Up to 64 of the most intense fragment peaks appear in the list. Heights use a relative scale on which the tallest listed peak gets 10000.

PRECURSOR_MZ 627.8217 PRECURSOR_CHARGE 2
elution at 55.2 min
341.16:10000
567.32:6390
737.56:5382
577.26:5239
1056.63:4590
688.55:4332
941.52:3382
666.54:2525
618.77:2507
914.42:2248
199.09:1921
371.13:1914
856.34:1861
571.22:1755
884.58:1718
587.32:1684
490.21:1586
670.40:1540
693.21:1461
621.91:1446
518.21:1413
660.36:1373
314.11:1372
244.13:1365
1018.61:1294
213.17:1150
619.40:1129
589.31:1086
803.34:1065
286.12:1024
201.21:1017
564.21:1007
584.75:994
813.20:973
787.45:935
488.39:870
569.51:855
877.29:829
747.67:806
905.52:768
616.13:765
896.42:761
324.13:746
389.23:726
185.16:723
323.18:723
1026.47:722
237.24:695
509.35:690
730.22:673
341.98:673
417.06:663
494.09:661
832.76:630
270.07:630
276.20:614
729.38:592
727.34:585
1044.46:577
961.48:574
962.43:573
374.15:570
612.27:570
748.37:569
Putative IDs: {"TPDGFAVPEPPK": "99%"}
Modified residues: none | Formula: C58H87N13O18 | Calculated monoisotopic mass: 1253.6292 Da | Precursor error: -0.3 ppm | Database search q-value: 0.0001 | From protein: ATP-dependent RNA helicase DDX42 (Ddx42, Q810A7) | Protein positions: 910-921 | Taxon: Mus musculus | Precursor neutral mass: 1253.629 Da
Explained peaks: [(199.09, "b2"), (244.13, "y2"), (286.12, "a3"), (314.11, "b3"), (323.18, "y3-H2O"), (324.13, "y3-NH3"), (341.16, "y3"), (371.13, "b4"), (490.21, "a5"), (518.21, "b5"), (567.32, "y5"), (571.22, "b6-H2O"), (577.26, "y11++"), (589.31, "b6"), (618.77, "precursor-H2O++"), (660.36, "a7"), (670.40, "b7-H2O"), (737.56, "y7"), (884.58, "y8"), (896.42, "b9-H2O"), (914.42, "b9"), (941.52, "y9"), (1056.63, "y10")]

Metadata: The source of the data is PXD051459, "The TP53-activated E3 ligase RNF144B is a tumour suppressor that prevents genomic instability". The sample material stems from Mus musculus. Recorded for this sample: material: oncogene-expressing (E1A, HRas G12V) mouse embryonic fibroblasts; genotype: control shRNA (Renilla); medium: DMEM with 10% FBS. The protease here was trypsin. Mass spectrometer Orbitrap Eclipse, fragmentation HCD. Fragment tolerance: 0.5 m/z.